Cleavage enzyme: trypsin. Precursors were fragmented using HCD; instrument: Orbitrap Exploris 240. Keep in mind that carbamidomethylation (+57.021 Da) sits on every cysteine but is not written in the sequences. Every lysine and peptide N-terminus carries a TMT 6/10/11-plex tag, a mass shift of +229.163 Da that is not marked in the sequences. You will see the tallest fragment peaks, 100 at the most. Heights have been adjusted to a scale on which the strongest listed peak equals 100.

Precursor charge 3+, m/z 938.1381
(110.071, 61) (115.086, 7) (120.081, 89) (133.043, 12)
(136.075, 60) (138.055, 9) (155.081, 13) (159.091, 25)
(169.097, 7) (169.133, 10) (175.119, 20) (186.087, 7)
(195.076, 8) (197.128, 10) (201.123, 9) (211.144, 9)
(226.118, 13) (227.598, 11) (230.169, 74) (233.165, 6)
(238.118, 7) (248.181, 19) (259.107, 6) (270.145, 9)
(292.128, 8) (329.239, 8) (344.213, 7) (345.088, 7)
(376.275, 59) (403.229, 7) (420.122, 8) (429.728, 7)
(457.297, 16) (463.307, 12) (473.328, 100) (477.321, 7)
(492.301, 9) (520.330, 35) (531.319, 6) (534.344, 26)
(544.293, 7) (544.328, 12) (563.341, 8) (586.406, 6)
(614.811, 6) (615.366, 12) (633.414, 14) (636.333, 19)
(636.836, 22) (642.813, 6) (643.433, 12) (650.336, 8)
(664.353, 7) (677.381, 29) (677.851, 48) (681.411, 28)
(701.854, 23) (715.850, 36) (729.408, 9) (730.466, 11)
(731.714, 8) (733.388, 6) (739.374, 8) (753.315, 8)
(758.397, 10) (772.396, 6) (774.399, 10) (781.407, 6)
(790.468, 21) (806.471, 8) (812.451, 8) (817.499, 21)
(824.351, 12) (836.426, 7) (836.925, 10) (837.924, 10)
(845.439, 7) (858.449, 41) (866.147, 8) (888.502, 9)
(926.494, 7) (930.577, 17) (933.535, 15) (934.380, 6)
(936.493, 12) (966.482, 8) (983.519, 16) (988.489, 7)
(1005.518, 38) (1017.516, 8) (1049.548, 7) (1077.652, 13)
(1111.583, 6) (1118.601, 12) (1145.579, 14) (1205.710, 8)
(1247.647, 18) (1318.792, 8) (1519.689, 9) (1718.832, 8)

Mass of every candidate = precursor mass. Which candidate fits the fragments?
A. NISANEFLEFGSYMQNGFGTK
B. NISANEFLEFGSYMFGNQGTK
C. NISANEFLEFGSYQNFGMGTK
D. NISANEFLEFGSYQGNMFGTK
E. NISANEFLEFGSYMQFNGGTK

D, NISANEFLEFGSYQGNMFGTK.

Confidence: 99%
Ion assignments: 376.28 -> y1, 477.32 -> y2, 534.34 -> y3, 681.41 -> y4, 812.45 -> y5, 926.49 -> y6, 983.52 -> y7, 1111.58 -> y8, 344.21 -> b1, 457.30 -> b2, 544.33 -> b3, 615.37 -> b4, 729.41 -> b5, 858.45 -> b6, 1005.52 -> b7, 1118.60 -> b8, 1247.65 -> b9, 966.48 -> y7-NH3, 988.49 -> b7-NH3, 292.13 -> internal-FGS, 120.08 -> F immonium, 136.08 -> Y immonium, 230.17 -> whole tag